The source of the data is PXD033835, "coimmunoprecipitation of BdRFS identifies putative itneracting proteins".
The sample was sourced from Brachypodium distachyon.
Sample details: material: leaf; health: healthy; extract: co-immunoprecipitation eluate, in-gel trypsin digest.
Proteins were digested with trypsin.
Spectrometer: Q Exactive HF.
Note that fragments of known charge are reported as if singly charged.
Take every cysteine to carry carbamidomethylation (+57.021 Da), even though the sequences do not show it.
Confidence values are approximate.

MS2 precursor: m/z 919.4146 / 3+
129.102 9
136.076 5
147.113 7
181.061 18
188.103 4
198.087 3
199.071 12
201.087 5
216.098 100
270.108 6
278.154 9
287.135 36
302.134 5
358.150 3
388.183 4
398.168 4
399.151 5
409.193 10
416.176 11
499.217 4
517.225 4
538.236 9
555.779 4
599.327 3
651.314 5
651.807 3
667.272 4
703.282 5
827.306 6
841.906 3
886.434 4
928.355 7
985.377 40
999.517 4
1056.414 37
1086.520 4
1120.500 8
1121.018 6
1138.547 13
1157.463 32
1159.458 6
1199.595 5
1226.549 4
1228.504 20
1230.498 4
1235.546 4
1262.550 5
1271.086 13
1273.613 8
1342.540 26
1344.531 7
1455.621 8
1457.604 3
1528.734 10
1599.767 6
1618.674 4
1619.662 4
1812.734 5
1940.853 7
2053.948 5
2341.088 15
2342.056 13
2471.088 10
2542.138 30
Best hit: SQAETGEIKGHYLNATAGTCEEMMK (secure, 99%)
Molecular formula: C113H182N32O42S3 | Calculated mass: 2755.2252 Da | Error: -1.2 ppm | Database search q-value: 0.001 | Precursor neutral mass: 2755.222 Da | Order not fixed by the main ion series: S1-Q2, G6-E7, K9-H11
Peak annotations:
mz,ion
129.102,y1-H2O
136.076,immonium Y
147.113,y1
188.103,a2
198.087,b2-H2O
199.071,b2-NH3
201.087,internal AE
216.098,b2
270.108,b3-NH3
278.154,y2
287.135,b3
302.134,internal AET
358.150,internal GHY
388.183,a4
398.168,b4-H2O
399.151,b4-NH3
409.193,y3
416.176,b4
499.217,b5-H2O
517.225,b5
538.236,y4
651.314,b12++
667.272,y5
703.282,b7
827.306,y6
841.906,b16-H2O++
886.434,b17++
928.355,y7
985.377,y8
1056.414,y9
1120.500,y20++
1138.547,b11
1157.463,y10
1226.549,y22-H2O++
1228.504,y11
1235.546,y22++
1262.550,y23-NH3++
1271.086,y23++
1342.540,y12
1455.621,y13
1528.734,b14
1599.767,b15
1618.674,y14
1940.853,y17
2053.948,y18
2341.088,y21